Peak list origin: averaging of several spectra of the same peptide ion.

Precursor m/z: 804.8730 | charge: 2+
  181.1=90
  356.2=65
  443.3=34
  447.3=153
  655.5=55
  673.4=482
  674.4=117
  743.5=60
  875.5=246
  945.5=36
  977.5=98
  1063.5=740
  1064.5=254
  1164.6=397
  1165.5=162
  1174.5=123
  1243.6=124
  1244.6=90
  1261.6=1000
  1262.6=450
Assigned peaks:
y4: 447.3
y6 +PE: 673.4
y8 +DS: 875.5
y10 +ST: 1063.5
y11 +T: 1164.6
y12 +P: 1261.6
y6-H2O: 655.5
y7-NH3: 743.5
y12-H2O: 1243.6
y6 M+1: 674.4
y10 M+1: 1064.5
y11 M+1: 1165.5
y12 M+1: 1262.6
Likeliest peptide: FSLPTSTDSPEEGNK
Estimated confidence: probable, 90%
Modifications: none
Molecular formula: C68H105N17O28
Calculated mass: 1607.7315 Da
Matched intensity: 89%

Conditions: Species: Zea mays. For these spectra the fragmentation method was HCD. MS2 resolution: low (0.5 m/z tolerance).